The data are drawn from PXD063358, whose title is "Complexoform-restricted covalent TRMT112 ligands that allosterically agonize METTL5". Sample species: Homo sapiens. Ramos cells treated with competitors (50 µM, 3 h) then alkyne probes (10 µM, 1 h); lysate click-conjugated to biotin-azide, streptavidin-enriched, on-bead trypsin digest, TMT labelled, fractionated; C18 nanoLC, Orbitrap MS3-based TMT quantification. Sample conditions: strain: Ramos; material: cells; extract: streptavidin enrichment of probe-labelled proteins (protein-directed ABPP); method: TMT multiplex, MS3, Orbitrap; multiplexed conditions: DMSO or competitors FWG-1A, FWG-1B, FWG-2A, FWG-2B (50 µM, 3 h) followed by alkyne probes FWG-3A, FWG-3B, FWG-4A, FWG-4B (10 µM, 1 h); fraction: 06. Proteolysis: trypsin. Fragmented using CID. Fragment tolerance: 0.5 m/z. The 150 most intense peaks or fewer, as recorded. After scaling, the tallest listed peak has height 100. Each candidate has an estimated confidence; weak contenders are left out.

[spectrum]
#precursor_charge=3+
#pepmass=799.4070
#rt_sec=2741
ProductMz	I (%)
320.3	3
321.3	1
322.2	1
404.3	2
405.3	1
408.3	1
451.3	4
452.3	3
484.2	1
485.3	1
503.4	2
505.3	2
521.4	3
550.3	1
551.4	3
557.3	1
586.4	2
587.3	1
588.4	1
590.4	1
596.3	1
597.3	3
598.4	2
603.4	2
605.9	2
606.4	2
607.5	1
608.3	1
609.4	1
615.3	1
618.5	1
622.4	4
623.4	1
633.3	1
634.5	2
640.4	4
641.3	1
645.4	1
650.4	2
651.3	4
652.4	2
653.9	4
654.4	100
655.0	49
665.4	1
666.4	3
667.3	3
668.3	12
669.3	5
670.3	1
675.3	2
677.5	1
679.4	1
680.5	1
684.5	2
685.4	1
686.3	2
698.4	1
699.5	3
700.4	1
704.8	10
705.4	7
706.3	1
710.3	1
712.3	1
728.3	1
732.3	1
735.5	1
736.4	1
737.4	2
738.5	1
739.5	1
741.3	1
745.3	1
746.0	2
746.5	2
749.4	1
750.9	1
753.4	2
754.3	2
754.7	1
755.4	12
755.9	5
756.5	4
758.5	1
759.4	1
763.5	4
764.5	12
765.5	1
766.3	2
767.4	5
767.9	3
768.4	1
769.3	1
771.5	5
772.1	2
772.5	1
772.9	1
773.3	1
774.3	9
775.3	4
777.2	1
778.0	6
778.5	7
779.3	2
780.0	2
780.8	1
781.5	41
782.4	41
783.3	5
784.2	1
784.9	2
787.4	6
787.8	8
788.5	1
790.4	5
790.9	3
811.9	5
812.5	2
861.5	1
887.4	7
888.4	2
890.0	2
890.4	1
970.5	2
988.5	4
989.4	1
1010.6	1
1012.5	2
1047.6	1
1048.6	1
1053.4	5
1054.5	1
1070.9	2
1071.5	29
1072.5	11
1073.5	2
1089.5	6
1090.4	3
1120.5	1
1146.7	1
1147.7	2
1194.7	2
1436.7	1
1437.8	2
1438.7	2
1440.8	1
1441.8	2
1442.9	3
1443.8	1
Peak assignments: y1 at 451.3, y8^2+ at 605.9, y9^2+ at 654.4, y10^2+ at 704.8, y11^2+ at 755.4, y12^2+ at 811.9, b8 at 774.3, b9 at 887.4, b10 at 988.5, b11 at 1089.5, y3-NH3 at 668.3, b11-H2O at 1071.5, y3-NH3 iso1 at 669.3, b8 iso1 at 775.3, b9 iso1 at 888.4, b10 iso1 at 989.4, b11-H2O iso1 at 1072.5, b11 iso1 at 1090.4
Proposed peptide: (ac)-SSDASQGVITTPPPPSM(ox)PHK(tmtpro) (0.99)
Modified residues: acetylation on the N-terminus, oxidation on M17 and a TMTpro tag on K20
Backbone bonds with an ion: 6 of 19
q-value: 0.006
Protein: Gamma-adducin (ADD3, Q9UEY8)
Residues: 2-21
Protein's organism: Homo sapiens
Order not shown by the fragments: S1-V8, P13-H19